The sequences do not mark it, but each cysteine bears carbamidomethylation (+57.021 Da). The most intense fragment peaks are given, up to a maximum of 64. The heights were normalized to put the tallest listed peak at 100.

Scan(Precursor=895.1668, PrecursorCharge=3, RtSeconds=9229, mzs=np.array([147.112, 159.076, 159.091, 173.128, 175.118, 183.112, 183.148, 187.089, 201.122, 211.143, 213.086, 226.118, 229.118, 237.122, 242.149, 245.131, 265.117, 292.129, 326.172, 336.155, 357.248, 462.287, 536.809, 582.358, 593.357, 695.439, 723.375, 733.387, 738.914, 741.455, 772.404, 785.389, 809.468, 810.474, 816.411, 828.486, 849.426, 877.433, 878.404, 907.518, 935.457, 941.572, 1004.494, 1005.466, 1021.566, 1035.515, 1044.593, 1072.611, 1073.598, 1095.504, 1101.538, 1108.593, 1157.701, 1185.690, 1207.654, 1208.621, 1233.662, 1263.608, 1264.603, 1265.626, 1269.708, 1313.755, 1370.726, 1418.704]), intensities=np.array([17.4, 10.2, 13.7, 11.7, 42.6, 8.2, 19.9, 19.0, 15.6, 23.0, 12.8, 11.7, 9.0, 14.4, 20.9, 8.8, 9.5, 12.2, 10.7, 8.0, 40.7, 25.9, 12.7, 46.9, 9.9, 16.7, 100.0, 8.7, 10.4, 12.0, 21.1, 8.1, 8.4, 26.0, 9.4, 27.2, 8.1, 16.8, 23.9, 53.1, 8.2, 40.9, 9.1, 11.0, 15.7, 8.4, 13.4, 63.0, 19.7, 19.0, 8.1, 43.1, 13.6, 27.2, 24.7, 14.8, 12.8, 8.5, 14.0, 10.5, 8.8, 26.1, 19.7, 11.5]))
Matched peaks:
147.11	y1+
159.08	int GT
173.13	int IS-CO
183.11	int IS-H2O
183.15	int LP-CO
201.12	int IS
211.14	int LP
213.09	int PD
226.12	int PQ
229.12	int DL
242.15	int IQ
245.13	int LM
292.13	int QY
326.17	int PDL
357.25	y3+
462.29	b9-H2O++
536.81	b10++
582.36	y5+
593.36	b11++
695.44	y6+
738.91	b13++
741.46	b7+
810.47	y7+
828.49	b8+
907.52	y8+
941.57	b9+
1021.57	y9+
1072.61	b10+
1108.59	y10+
1157.70	a11+
1185.69	b11+
1207.65	y11+
1313.76	b12+
1370.73	y12+
Match: RISGTLLSLMIQYVSNPDLPQPLK, firm
Calculated mass: 2682.4779 Da; Mass error: +0.3 ppm; Matched intensity: 60%; Bonds covered: 15 of 23; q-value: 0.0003; Neutral mass: 2682.479 Da; Order not fixed by the main ion series: R1-L7, P20-Q21, P22-L23

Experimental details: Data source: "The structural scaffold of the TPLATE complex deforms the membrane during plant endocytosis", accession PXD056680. The analysed material came from Arabidopsis thaliana. Cleaved with trypsin.